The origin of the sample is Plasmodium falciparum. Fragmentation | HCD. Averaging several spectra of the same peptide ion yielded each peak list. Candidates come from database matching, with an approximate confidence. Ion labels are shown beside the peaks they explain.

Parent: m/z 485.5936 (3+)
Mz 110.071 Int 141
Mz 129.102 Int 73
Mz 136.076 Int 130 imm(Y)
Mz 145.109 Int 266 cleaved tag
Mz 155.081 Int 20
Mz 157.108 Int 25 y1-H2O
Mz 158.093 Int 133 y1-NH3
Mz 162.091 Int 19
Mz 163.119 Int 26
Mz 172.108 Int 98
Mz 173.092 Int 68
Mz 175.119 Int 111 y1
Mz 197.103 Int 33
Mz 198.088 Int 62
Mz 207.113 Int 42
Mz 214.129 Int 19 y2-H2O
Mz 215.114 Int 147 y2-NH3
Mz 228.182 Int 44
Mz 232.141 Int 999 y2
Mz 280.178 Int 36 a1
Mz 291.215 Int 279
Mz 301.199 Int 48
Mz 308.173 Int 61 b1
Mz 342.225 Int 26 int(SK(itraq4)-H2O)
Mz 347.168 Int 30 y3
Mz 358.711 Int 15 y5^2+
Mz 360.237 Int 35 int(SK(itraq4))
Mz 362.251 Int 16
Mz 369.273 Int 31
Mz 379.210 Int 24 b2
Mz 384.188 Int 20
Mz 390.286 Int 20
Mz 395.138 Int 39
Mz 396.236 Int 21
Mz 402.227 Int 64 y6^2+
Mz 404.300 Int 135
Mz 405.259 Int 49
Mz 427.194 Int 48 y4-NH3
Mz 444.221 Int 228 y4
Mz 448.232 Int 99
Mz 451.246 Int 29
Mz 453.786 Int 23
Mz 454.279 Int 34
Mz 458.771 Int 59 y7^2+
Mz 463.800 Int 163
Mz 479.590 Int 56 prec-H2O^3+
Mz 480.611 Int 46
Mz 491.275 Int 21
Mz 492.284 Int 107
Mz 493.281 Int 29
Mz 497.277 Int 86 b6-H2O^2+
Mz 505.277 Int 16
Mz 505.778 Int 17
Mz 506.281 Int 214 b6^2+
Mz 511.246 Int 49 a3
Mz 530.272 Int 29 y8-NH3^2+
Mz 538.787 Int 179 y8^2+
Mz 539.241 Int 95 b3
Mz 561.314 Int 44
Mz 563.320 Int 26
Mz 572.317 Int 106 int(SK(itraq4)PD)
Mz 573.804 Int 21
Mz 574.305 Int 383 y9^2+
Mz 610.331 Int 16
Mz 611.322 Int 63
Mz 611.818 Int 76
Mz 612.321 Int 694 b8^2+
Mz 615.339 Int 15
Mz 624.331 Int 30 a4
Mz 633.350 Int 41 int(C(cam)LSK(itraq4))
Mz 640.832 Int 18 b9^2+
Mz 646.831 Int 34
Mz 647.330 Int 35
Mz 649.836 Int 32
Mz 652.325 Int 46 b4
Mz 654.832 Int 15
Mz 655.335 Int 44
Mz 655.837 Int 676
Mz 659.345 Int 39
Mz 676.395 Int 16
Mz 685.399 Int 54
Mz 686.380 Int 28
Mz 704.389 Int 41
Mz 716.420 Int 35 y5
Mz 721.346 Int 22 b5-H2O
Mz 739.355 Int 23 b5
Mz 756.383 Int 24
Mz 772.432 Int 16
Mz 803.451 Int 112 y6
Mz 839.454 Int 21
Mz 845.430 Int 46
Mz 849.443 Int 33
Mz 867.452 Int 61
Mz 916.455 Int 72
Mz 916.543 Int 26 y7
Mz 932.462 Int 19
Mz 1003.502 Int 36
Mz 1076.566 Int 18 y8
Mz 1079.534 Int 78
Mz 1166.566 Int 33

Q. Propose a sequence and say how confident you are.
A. (itraq4)-YAC(cam)LSK(itraq4)PDGR (99%)

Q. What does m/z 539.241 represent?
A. m/z 539.241 corresponds to b3, i.e. the first 3 residues (YAC), charge 1+.

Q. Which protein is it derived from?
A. Adenylate kinase 1 (AK1, Q8IJV6), residues 21 to 30.

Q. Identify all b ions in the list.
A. b1, b2, b3, b4, b5, b6, b8 and b9.

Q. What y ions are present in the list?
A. y1, y2, y3, y4, y5, y6, y7, y8 and y9.